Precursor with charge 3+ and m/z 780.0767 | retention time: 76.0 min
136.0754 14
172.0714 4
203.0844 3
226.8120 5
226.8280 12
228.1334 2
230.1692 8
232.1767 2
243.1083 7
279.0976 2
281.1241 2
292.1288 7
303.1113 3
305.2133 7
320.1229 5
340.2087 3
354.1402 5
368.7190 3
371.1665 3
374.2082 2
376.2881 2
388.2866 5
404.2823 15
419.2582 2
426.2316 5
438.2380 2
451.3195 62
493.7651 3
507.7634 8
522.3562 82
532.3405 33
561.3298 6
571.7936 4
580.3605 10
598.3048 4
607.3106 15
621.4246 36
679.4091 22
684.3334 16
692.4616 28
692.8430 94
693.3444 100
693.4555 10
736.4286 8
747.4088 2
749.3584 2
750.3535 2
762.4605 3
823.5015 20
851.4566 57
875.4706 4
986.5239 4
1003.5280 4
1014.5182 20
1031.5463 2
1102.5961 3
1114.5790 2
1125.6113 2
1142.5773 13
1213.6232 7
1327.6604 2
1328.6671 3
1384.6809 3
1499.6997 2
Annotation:
451.3195	y1
522.3562	y2
621.4246	y3
692.4616	y4
823.5015	y5
1125.6113	y8
404.2823	b1
532.3405	b2
679.4091	b3
736.4286	b4
851.4566	b5
1014.5182	b6
1142.5773	b7
1213.6232	b8
1327.6604	b9
1384.6809	b10
376.2881	a1
986.5239	a6
1114.5790	a7
172.0714	int NG
203.0844	int MA
243.1083	int ANG
279.0976	int DY
292.1288	int YQ
303.1113	int NGM
320.1229	int FGD
371.1665	int QANG
136.0754	imm Y
305.2133	whole tag
1328.6671	b9 13C
Match: [+304.2071]-VQFGDYQANGMMAVAK[+304.2071]
Match confidence: 0.99
PTMs: a TMTpro tag on the N-terminus and a TMTpro tag on K16
Calculated monoisotopic mass: 2337.2107 Da
Precursor mass error: -1.0 ppm
Intensity explained: 57%
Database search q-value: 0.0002
Precursor neutral mass: 2337.208 Da

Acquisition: Digestion enzyme: trypsin. Run on Orbitrap Fusion Lumos.